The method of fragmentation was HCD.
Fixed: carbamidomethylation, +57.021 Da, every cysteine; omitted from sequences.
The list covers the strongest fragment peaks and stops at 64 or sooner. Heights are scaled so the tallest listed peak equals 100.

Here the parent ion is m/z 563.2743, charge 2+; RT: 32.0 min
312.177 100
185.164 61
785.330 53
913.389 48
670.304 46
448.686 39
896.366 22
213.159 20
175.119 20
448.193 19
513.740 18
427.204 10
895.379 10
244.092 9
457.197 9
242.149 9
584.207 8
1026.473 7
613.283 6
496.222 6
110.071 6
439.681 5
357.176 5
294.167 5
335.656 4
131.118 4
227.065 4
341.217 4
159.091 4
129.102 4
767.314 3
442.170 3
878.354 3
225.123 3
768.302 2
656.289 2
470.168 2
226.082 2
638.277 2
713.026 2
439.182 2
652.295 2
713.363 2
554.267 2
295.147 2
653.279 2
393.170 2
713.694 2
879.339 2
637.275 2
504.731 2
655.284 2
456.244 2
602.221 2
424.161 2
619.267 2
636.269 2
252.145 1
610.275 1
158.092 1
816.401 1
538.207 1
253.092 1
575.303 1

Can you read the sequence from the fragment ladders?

Precursor record: m/z 563.2743 | charge 2+ | neutral mass 1124.534 Da.

The y ladder begins at 19.018 (water plus a proton) and is read from the C-terminus:
y1 175.119: +156.101 = R
y2 312.177: +137.058 = H
y3 427.204: +115.027 = D
y4 613.283: +186.079 = W
y5 670.304: +57.021 = G
y6 785.330: +115.026 = D
y7 913.389: +128.059 = Q
y8 1026.473: +113.084 = L/I
Beyond the last y ion, up to the whole peptide (MH+): 99.07 = V

b ions, from the N-terminus, starting at a proton (1.007):
b2 213.159: +212.152 = a gap (could be L/I + V, in either order)
b3 341.217: +128.058 = Q
b4 456.244: +115.027 = D

The peptide matched here is VLQDGWDHR; its mass is calculated as 1124.536 Da. The steps do not tell L from I, so the letters chosen there are not shown by the ladders.

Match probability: 0.99
Matched peaks: y_1 +R (175.119), y_2 +H (312.177), y_3 +D (427.204), y_4 +W (613.283), y_5 +G (670.304), y_5^2 (335.656), y_6 +D (785.330), y_6^2 (393.170), y_7 +Q (913.389), y_7^2 (457.197), y_8 +L (1026.473), y_8^2 (513.740), b_2 +VL (213.159), b_3 +Q (341.217), b_4 +D (456.244), y_1-NH3 (158.092), y_2-H2O (294.167), y_2-NH3 (295.147), y_5-H2O (652.295), y_5-NH3 (653.279), y_6-H2O (767.314), y_6-NH3 (768.302), y_7-H2O (895.379), y_7-NH3 (896.366), y_7-H2O^2 (448.193), y_7-NH3^2 (448.686), y_8-H2O^2 (504.731), a_2 (185.164), prec-H2O^2 (554.267), int. LQ (242.149), int. QD (244.092), int. DH (253.092), int. LQD (357.176), immonium H (110.071), immonium W (159.091)